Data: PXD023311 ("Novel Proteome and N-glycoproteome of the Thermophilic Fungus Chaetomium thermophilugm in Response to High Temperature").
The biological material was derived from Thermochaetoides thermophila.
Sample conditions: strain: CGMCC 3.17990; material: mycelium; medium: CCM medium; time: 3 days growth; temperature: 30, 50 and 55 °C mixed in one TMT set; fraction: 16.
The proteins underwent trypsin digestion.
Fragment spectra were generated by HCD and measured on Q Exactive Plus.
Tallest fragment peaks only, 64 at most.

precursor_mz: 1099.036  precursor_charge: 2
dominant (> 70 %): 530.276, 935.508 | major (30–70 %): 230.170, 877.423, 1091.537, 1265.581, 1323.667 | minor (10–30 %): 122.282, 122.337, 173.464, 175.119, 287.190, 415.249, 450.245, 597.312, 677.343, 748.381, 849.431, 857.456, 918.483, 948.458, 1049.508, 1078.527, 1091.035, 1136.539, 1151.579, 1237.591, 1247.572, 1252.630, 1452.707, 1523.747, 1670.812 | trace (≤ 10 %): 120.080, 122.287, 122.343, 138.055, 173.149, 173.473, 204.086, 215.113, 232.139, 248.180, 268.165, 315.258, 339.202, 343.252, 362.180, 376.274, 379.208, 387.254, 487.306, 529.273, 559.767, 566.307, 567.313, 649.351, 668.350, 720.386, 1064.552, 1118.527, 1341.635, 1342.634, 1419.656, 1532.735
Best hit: (tmt)-LGSGPTDAQEVMSEPFFR (fairly confident, 90%)
Formula: C94[13C]4H150N23[15N]O31S
Calculated mass: 2196.0724 Da
Share of listed intensity explained: 12%
Backbone bonds with an ion: 5 of 17
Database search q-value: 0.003
Organism: Chaetomium thermophilum
Measured neutral mass: 2196.057 Da
Stretches of unproven order: G2-S3, G4-D7, A8-E14, P15-F17
Peak annotations:
- 175.12: y1
- 566.31: y4
- 343.25: b1
- 487.31: b3
- 857.46: b7
- 677.34: y5-H2O
- 315.26: a1
- 120.08: immonium F
- 230.17: tag ion